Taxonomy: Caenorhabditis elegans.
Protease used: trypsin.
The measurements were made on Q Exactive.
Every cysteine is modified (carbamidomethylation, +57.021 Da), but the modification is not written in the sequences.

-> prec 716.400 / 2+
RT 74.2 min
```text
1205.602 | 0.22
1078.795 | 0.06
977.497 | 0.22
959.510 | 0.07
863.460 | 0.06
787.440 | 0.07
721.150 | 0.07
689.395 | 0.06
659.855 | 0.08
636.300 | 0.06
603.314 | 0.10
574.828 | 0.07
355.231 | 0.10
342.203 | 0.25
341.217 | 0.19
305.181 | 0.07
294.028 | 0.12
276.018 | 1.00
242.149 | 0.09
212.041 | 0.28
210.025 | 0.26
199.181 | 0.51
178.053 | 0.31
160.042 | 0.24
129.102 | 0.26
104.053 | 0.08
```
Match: IIDINKVEMATGK, probability 99%
Modifications: none
Chemical formula: C62H110N16O20S
Explained intensity: 41%
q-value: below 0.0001
From protein: Probable mitochondrial import inner membrane translocase subunit tin-44 (tin-44, O02161)
Protein positions: 342-354
Fragment annotation: 104.05 imm M | 129.10 y1-H2O | 199.18 a2 | 305.18 y3 | 342.20 b3 | 603.31 y11²⁺ | 636.30 y6 | 659.86 y12²⁺ | 863.46 y8 | 959.51 y9-H2O | 977.50 y9 | 1205.60 y11